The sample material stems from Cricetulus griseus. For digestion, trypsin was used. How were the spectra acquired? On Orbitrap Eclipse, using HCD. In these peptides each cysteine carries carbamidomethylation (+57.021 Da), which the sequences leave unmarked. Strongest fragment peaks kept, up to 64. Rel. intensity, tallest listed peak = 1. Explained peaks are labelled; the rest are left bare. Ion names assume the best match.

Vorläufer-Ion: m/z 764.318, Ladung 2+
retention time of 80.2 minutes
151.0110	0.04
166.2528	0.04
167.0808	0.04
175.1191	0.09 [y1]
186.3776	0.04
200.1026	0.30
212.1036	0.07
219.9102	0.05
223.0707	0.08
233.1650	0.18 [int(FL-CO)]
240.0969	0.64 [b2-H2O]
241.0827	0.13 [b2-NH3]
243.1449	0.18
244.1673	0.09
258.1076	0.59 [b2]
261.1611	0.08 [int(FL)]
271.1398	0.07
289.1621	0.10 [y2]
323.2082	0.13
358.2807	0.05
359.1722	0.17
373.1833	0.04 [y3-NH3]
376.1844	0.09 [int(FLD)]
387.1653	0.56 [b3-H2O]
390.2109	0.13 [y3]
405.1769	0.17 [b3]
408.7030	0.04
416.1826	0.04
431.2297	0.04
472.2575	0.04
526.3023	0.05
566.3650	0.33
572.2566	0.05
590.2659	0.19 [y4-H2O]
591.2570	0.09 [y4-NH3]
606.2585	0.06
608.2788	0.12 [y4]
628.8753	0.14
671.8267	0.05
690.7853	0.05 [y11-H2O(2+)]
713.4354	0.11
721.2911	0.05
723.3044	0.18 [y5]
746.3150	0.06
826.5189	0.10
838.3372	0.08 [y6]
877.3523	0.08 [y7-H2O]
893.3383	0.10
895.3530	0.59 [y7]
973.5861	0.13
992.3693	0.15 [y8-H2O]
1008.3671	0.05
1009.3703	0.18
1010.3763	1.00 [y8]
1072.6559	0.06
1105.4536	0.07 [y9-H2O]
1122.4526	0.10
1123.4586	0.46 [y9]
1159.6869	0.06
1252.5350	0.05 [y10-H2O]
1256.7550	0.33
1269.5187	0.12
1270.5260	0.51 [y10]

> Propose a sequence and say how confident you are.
EQFLDGDDW[Dioxidation]TNR - good

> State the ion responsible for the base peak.
The ion observed at m/z 1010.3763 is y8. It represents the last 8 residues (DGDDWTNR), charge 1+.

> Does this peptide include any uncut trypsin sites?
No missed cleavages.